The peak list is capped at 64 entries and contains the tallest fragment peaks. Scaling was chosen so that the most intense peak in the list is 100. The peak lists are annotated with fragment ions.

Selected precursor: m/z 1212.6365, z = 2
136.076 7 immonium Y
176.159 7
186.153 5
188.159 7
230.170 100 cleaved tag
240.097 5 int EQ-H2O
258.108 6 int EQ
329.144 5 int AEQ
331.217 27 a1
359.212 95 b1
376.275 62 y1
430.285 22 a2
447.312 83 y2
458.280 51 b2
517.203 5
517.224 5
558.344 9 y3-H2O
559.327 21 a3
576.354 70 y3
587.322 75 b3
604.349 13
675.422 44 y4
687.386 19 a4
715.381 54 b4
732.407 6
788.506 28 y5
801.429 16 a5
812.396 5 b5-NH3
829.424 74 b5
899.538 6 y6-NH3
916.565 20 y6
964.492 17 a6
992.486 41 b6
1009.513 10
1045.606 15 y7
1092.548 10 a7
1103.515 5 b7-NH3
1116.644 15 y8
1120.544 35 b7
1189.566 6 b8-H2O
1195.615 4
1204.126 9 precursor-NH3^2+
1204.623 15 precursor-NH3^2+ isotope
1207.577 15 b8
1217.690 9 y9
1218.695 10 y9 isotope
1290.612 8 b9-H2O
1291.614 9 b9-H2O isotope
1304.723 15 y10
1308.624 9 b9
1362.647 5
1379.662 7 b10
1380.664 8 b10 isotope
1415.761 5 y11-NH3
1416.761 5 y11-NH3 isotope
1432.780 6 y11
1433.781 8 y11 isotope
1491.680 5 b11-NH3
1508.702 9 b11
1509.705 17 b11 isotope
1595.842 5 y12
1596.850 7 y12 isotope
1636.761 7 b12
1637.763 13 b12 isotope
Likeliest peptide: (tmt)-EVEQNYQSTAEQLVEAK(tmt) [0.99]
Modifications: a TMT 6/10/11-plex tag on the N-terminus and a TMT 6/10/11-plex tag on K17; Elemental formula: C99[13C]8H172N24[15N]2O37; Backbone bonds with an ion: 16 of 16; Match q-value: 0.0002; Protein: Sarcomere length short, isoform B (sals, Q9VGN4); Neutral mass: 2423.258 Da

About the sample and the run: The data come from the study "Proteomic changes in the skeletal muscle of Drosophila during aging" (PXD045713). Sample from Drosophila melanogaster. Sample details: run type: fraction series; strain: w1118; material: thorax (skeletal muscle), male; mixed conditions: age 1 week and 8 weeks; fraction: 1. The peptides come from proteins digested with trypsin. Acquisition details: instrument Orbitrap Fusion, fragmentation HCD.